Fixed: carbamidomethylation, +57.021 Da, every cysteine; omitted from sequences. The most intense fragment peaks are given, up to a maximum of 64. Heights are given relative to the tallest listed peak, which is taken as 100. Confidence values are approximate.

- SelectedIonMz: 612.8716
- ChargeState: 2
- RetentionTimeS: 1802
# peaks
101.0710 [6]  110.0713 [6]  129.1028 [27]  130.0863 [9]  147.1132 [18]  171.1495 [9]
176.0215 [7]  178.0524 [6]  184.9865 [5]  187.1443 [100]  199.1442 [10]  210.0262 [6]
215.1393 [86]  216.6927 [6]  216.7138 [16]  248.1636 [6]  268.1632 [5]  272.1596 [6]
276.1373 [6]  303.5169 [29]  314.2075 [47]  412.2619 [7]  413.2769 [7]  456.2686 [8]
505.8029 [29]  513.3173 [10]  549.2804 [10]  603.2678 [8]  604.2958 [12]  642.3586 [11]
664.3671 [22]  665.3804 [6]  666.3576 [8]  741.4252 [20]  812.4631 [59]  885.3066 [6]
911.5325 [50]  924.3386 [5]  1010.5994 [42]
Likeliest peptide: TIVVAVETHKK, 0.99
Molecular formula: C55H97N15O16 | Precursor mass error: +4.0 ppm | Share of listed intensity explained: 75% | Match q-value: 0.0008 | Protein match: Small ribosomal subunit protein uS17 (rpsQ, A0ABT6T992) | Measured neutral mass: 1223.729 Da
Assigned peaks: 147.1132 (y1) | 412.2619 (y3) | 513.3173 (y4) | 642.3586 (y5) | 741.4252 (y6) | 812.4631 (y7) | 911.5325 (y8) | 456.2686 (y8++) | 1010.5994 (y9) | 505.8029 (y9++) | 215.1393 (b2) | 314.2075 (b3) | 413.2769 (b4) | 129.1028 (y1-H2O) | 130.0863 (y1-NH3) | 187.1443 (a2) | 171.1495 (internal-VV-CO) | 199.1442 (internal-VV) | 110.0713 (immonium H)

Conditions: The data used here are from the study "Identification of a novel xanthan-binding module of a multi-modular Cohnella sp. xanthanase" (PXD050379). Sample origin: Cohnella sp. For digestion, trypsin was used. Spectra were acquired by HCD fragmentation; the instrument was Q Exactive HF.